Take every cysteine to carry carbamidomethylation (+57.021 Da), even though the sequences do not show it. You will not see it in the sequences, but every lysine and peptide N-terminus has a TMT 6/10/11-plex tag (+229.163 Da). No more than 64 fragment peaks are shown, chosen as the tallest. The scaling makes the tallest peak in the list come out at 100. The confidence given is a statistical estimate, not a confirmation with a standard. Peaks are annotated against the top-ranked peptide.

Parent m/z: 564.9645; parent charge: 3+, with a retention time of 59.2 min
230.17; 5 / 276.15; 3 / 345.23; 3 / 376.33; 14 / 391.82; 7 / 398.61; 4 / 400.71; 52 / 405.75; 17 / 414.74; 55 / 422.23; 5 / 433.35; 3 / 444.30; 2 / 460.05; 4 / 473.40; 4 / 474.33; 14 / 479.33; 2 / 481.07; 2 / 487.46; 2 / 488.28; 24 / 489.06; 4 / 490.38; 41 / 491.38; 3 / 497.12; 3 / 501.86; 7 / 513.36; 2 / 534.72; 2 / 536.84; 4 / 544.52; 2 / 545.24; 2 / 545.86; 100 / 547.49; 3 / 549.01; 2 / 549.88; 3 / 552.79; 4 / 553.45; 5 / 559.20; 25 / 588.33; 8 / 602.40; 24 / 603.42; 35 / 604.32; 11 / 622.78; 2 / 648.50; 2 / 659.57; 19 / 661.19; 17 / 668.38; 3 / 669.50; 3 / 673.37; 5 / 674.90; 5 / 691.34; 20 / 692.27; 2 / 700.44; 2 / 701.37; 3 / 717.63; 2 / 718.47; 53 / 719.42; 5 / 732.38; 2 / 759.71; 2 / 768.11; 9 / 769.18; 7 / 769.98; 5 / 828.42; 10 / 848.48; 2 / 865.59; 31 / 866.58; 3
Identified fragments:
mz,ion
414.74,b5(2+)
718.47,y4
490.38,y2
603.42,y3
865.59,y5
559.20,precursor-18(3+)
488.28,b6(2+)
602.40,b8(2+)
691.34,b4
659.57,b9(2+)
405.75,b5-18(2+)
376.33,y1
828.42,b5
501.86,y6(2+)
673.37,b4-18
719.42,y4+i
674.90,y9(2+)
345.23,b1
866.58,y5+i
491.38,y2+i
433.35,y5(2+)
444.30,b2
692.27,b4+i
848.48,y5-17
What it could be:
* DVCSHFDLNK (confidence 99%)
Modified residues: only the fixed ones
Monoisotopic mass: 1691.8707 Da
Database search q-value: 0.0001
Protein match: Nucleolar pre-ribosomal-associated protein 1 (URB1, O60287)
Protein positions: 167-176
Taxon: Homo sapiens
Precursor neutral mass: 1691.872 Da
Residues the ladder does not order: C3-S4

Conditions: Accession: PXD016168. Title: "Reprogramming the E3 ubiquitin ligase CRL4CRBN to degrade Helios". Derived from Homo sapiens. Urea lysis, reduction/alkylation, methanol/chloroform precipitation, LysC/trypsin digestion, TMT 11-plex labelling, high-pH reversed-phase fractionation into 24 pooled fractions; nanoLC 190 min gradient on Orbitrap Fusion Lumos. Sample details: run type: fraction series; strain: Jurkat; material: cells; health: T-cell acute lymphoblastic leukemia cell line; time: 4 hours; tmt channels: vehicle (DMSO) x3, ALV1 1 µM, ALV2 1 µM; fraction: 8. Proteins were cut into peptides with trypsin. Acquisition: CID on Orbitrap Fusion Lumos. The fragment scans are low resolution (about ±0.5 m/z).